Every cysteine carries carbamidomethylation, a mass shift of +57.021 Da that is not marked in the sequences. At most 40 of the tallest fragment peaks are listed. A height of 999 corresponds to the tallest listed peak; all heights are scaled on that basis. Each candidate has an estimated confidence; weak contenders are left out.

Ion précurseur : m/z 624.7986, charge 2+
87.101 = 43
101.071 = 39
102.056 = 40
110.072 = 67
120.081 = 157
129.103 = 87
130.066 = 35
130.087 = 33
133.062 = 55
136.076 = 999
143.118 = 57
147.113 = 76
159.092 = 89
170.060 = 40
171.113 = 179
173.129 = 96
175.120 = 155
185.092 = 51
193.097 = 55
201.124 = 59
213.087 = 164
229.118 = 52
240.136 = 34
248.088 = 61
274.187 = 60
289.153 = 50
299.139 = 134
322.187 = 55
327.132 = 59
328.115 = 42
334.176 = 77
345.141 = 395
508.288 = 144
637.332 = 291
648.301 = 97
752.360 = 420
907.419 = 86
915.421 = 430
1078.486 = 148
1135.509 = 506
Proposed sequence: IGYYDESVFR, 99%
Modifications: none | Mass error: +0.3 ppm | Protein match: Mannose-1-phosphate guanyltransferase (SMACR_06963, A0A8S8ZJ48) | Measured neutral mass: 1247.583 Da | Peptide ends: one end was not made by the enzyme
What each peak is: Imm-E 102.056; Imm-F 120.081; Imm-Y 136.076; a2 143.118; b2 171.113; y1 175.120; internal YY-CO 299.139; y2 322.187; internal YY 327.132; b3 334.176; y4 508.288; y5 637.332; y6 752.360; y7 915.421; y8 1078.486; y9 1135.509

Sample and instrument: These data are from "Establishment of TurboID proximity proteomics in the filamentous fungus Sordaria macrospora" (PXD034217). The analysed material came from Sordaria macrospora. Conditions of this sample: material: mycelium; medium: Sordaria Westergaard's medium with 50 nM biotin and 40 mg/L arginine; time: 4 days growth; treatment: biotin boost 10 µM, 30 min; extract: biotin affinity purification (Strep-Tactin). Peptides were generated by digestion with trypsin. Mass spectrometer: Q Exactive HF. Peaks come from MaxQuant's processed lists, in which most multiply charged fragments are given as 1+.